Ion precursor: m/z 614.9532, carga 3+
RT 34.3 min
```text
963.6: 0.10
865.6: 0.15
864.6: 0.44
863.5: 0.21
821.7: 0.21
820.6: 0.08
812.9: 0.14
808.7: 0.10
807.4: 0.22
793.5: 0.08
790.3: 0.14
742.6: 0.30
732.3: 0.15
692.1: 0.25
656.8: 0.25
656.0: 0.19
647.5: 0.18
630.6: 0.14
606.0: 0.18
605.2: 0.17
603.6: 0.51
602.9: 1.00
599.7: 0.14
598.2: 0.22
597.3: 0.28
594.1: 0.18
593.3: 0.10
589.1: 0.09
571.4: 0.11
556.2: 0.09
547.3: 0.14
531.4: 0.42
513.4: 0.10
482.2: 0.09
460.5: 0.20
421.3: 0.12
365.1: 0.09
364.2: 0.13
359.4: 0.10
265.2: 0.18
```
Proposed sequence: LNGNDW[Dioxidation]C[Carbamidomethyl]GTYVATIAR [strong, 85%]
Modified residues: dioxidation on W6 and carbamidomethylation on C7 | Calculated monoisotopic mass: 1841.8366 Da | Precursor error: +0.6 ppm | Bonds covered: 6 of 15 | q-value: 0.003 | Measured neutral mass: 1841.838 Da
Ion assignments: y3 359.4, y4 460.5, y5-H2O 513.4, y5 531.4, y6 630.6, b6 732.3, y7 793.5

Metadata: The analysed material came from Verticillium longisporum. Experimental condition: strain: Vl43; material: culture supernatant (exoproteome); medium: simulated xylem medium; time: 4 days in test medium after 4 days pre-culture. Proteolysis was carried out with trypsin. Acquired on LTQ Orbitrap Velos with CID. Fragment tolerance: 0.5 m/z.